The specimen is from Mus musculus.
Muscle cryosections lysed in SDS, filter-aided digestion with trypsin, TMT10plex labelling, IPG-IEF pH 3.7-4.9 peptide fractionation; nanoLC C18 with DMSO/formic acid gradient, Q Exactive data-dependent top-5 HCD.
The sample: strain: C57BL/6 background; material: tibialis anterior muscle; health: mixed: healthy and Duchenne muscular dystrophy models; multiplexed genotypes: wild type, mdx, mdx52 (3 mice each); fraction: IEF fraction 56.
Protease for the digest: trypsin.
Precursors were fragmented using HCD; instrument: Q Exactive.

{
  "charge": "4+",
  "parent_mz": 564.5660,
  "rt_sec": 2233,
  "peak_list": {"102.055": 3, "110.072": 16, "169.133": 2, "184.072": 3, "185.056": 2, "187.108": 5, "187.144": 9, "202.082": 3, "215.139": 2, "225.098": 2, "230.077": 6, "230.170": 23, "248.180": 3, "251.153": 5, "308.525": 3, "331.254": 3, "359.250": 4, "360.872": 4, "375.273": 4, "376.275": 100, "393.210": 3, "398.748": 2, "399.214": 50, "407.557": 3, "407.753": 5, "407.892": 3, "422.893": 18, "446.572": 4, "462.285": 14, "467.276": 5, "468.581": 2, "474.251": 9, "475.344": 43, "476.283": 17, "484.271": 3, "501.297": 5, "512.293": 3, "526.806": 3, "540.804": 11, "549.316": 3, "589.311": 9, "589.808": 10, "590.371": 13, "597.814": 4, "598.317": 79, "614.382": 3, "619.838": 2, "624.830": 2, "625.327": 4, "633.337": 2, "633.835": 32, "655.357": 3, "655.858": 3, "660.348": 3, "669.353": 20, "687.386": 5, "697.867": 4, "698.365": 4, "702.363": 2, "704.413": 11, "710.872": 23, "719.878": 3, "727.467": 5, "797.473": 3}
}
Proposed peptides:
1. (tmt)-RDLLSHEDAATLNDVK(tmt): almost certain
Mods: a TMT 6/10/11-plex tag on the N-terminus and a TMT 6/10/11-plex tag on K16
Molecular formula: C91[13C]8H165N25[15N]2O32
Precursor mass error: +1.1 ppm
Explained intensity: 86%
Backbone bonds with an ion: 14 of 15
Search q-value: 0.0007
Neutral mass: 2254.235 Da
Residues the ladder does not order: R1-D2
Annotated peaks:
- immonium E, 102.055
- immonium H, 110.072
- int TL-CO, 187.144
- int ND-CO, 202.082
- int TL, 215.139
- int SH, 225.098
- int ND, 230.077
- tag ion, 230.170
- b2^2, 251.153
- y1-NH3, 359.250
- b7^3, 360.872
- y1, 376.275
- b5-H2O^2, 398.748
- b8^3, 399.214
- b5^2, 407.753
- b9^3, 422.893
- b10^3, 446.572
- b6-H2O^2, 467.276
- y2, 475.344
- b6^2, 476.283
- b2-NH3, 484.271
- b2, 501.297
- b7^2, 540.804
- b8-H2O^2, 589.311
- b8-NH3^2, 589.808
- y3, 590.371
- b8^2, 598.317
- b3, 614.382
- b9-H2O^2, 624.830
- b9-NH3^2, 625.327
- b9^2, 633.835
- b10-H2O^2, 660.348
- b10^2, 669.353
- y4-NH3, 687.386
- y4, 704.413
- b11-H2O^2, 710.872
- b11^2, 719.878
- b4, 727.467
- b5-NH3, 797.473